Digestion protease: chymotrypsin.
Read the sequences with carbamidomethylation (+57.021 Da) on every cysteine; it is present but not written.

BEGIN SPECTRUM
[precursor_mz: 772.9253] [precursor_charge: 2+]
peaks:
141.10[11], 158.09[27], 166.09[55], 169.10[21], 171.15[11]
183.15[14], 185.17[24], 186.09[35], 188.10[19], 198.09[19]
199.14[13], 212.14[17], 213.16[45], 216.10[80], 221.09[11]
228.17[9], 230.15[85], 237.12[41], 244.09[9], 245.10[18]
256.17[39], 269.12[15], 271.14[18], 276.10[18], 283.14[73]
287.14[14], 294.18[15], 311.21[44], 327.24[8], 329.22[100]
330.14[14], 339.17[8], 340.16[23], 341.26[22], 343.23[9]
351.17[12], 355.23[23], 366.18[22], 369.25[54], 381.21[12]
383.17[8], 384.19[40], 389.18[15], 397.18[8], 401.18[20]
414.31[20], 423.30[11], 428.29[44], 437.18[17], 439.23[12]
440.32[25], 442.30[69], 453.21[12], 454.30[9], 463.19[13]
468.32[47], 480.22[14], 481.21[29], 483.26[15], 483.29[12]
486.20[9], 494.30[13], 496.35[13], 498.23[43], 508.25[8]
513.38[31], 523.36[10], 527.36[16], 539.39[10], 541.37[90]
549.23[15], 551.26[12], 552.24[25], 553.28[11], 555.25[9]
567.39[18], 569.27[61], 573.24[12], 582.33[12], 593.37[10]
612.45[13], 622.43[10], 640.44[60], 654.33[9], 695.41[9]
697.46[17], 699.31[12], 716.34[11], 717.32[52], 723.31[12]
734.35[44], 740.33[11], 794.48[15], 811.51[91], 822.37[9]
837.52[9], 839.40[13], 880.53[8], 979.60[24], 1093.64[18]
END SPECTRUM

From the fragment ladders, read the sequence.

The precursor ion at m/z 772.9253 carries charge 2+, so its neutral mass is 1543.836 Da.

y fragments, read from the C-terminus, starting with one water and one proton (19.018):
y1 166.09: +147.07 = F
y2 237.12: +71.03 = A
y3 351.17: +114.05 = N
y 734.35: +383.18 = residues left unassigned
Gap from the last y ion to MH+: 810.49 = residues left unassigned

b series, read from the N-terminus, beginning at a proton (1.007):
b2 230.15: +229.14 = a mass that would fit K + T
b3 329.22: +99.07 = V
b4 442.30: +113.08 = L/I
b5 541.37: +99.07 = V
b6 640.44: +99.07 = V
b7 697.46: +57.02 = G
b8 811.51: +114.05 = N
b10 979.60: +168.09 = a mass that would fit A + P
b11 1093.64: +114.04 = N

Between the cleavages of b 1093.64 and y 351.17, by the precursor mass: 101.04 = T

Reading, N- to C-terminus: [229.14 Da]VLVVGN[168.09 Da]NTNAF (unresolved stretches are given as masses). Leu and Ile weigh the same, so both are written L.

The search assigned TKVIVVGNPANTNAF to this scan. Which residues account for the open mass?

Gap 229.14 -> TK (229.143)
Gap 168.09 -> PA (168.090)
Whole peptide: calculated 1543.836 Da, measured 1543.836.

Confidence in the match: confident, 99%
Fragment ions:
| m/z | ion |
|---|---|
| 166.09 | y1 |
| 237.12 | y2 |
| 351.17 | y3 |
| 734.35 | y7 |
| 230.15 | b2 |
| 329.22 | b3 |
| 442.30 | b4 |
| 541.37 | b5 |
| 640.44 | b6 |
| 697.46 | b7 |
| 811.51 | b8 |
| 979.60 | b10 |
| 1093.64 | b11 |
| 549.23 | y5-NH3 |
| 716.34 | y7-H2O |
| 717.32 | y7-NH3 |
| 212.14 | b2-H2O |
| 311.21 | b3-H2O |
| 523.36 | b5-H2O |
| 622.43 | b6-H2O |
| 794.48 | b8-NH3 |
| 414.31 | a4 |
| 513.38 | a5 |
| 612.45 | a6 |
| 256.17 | int VVG |
| 269.12 | int GNP |
| 271.14 | int VGN |
| 283.14 | int NPA |
| 287.14 | int ANT |
| 330.14 | int NTN |
| 340.16 | int GNPA |
| 341.26 | int KVI |
| 369.25 | int IVVG |
| 384.19 | int PANT |
| 397.18 | int NPAN |
| 401.18 | int ANTN |
| 440.32 | int KVIV |
| 498.23 | int PANTN |
| 569.27 | int PANTNA |